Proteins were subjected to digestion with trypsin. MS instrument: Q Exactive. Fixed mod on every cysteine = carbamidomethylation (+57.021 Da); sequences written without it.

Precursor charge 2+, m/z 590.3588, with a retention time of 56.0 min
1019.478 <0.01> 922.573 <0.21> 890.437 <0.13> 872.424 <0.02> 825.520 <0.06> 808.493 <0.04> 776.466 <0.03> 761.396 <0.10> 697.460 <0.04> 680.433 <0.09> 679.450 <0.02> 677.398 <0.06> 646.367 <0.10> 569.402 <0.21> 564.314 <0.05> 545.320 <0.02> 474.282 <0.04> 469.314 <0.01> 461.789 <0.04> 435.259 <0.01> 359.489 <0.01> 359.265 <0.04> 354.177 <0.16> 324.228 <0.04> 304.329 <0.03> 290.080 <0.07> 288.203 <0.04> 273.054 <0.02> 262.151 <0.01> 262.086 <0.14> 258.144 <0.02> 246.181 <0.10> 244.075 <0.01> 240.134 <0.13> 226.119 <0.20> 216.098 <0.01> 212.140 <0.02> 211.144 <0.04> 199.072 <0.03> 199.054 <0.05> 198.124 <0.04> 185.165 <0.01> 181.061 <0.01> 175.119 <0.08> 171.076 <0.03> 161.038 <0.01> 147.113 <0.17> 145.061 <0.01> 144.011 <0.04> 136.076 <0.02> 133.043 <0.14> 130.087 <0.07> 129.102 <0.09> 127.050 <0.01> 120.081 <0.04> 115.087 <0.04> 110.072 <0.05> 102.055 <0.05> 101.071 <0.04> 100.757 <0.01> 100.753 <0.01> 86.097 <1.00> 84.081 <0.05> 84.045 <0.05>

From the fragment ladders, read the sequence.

Neutral precursor mass: 1178.703 Da, from m/z 590.3588 at charge 2+.

y ladder, starting at 19.018 for water plus a proton, read from the C-terminus:
y1 147.113: +128.095 = K
y2 246.181: +99.068 = V
y3 359.265: +113.084 = L/I
y5 569.402: +210.137 = a gap, perhaps L/I + P
y6 697.460: +128.058 = Q
y7 825.520: +128.060 = Q
y8 922.573: +97.053 = P
Last y ion to MH+: 257.14 = a gap, perhaps E + K, or R + T

b series read N-terminus first; origin at a proton (1.007):
b2 145.061: +144.054 = a gap, perhaps G + S
b3 258.144: +113.083 = L/I

Result: <144.054>LPQQ<210.137>LVK, incomplete where a mass is shown. I and L are not distinguished.

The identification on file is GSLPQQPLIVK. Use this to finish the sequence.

144.054 Da is GS, whose residues add up to 144.053.
210.137 Da is PL, whose residues add up to 210.137.
The peptide's calculated mass is 1178.702 Da.

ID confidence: very high
What each peak is: y1 147.113; y2 246.181; y3 359.265; y5 569.402; y6 697.460; y7 825.520; y8 922.573; y8++ 461.789; b2 145.061; b3 258.144; y1-H2O 129.102; y1-NH3 130.087; y6-NH3 680.433; y7-NH3 808.493; b2-H2O 127.050; b3-H2O 240.134; PQ-CO internal 198.124; LP internal 211.144; PQ internal 226.119; PLI internal 324.228; PQQ internal 354.177; PQQPL internal 564.314; PQQPLI internal 677.398; Q-NH3 immonium 84.045; K-NH3 immonium 84.081; L/I immonium 86.097; Q immonium 101.071